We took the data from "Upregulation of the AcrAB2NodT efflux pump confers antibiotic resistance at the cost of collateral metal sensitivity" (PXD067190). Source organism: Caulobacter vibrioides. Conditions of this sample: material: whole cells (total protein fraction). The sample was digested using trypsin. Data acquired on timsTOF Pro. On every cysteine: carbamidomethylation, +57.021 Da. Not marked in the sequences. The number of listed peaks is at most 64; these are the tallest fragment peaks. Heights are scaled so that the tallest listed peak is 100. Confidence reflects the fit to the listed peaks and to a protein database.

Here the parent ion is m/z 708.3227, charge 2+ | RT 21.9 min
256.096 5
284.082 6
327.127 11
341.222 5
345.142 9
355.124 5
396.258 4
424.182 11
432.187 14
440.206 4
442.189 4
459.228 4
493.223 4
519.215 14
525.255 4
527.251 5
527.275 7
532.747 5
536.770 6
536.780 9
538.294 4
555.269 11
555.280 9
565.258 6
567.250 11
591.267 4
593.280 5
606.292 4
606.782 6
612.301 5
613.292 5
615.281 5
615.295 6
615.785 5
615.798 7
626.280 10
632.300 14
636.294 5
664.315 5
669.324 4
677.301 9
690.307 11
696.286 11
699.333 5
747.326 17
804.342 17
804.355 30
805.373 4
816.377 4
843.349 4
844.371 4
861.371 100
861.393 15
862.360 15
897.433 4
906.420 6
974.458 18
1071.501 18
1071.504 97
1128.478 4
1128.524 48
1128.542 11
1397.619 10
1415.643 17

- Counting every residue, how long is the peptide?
  Peptide length = 14 residues.

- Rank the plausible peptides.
  ADTGPIGGDLSHEF [99%]

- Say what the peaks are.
  327.127 = b4-H2O, 345.142 = b4, 424.182 = b5-H2O, 432.187 = y3, 442.189 = b5, 519.215 = y4, 527.251 = y10-H2O^2, 555.280 = b6, 606.292 = y12-H2O^2, 612.301 = b7, 615.295 = y12^2, 615.798 = y12^2 13C, 632.300 = y5, 669.324 = b8, 699.333 = prec-H2O^2, 747.326 = y6, 804.355 = y7, 843.349 = y8-H2O, 861.371 = y8, 897.433 = b10, 974.458 = y9, 1071.504 = y10, 1128.524 = y11, 1415.643 = prec